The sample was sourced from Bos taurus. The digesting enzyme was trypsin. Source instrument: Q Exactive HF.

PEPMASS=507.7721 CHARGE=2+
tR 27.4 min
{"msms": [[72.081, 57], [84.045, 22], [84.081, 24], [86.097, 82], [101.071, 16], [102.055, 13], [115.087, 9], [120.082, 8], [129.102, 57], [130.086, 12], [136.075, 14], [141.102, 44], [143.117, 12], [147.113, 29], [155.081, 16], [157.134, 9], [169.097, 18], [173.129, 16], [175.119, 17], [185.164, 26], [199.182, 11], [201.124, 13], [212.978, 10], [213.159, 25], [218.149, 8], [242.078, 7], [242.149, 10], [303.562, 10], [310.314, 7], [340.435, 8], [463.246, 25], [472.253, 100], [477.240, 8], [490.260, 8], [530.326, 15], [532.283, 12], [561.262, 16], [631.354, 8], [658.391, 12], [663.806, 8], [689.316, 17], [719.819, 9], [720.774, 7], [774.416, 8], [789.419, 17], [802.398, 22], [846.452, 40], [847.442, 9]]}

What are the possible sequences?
{"APGSAVQWAK": "secure, 99%"}

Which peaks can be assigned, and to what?
y1 at 147.11; y2 at 218.15; y4 at 532.28; y5 at 631.35; y7 at 789.42; y8 at 846.45; y9(2+) at 472.25; b2 at 169.10; y1-H2O at 129.10; y1-NH3 at 130.09; y2-NH3 at 201.12; y9-H2O(2+) at 463.25; a2 at 141.10; int. PG at 155.08; imm(V) at 72.08; imm(Q-NH3) at 84.05; imm(K-NH3) at 84.08; imm(Q) at 101.07

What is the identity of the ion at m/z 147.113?
The peak at m/z 147.113 belongs to y1, i.e. the last residue (K), charge 1+.

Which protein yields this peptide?
Nephrin (NPHS1, F1MPI1), residues 57 to 66.

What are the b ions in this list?
b2.

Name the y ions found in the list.
y1, y2, y4, y5, y7, y8 and y9.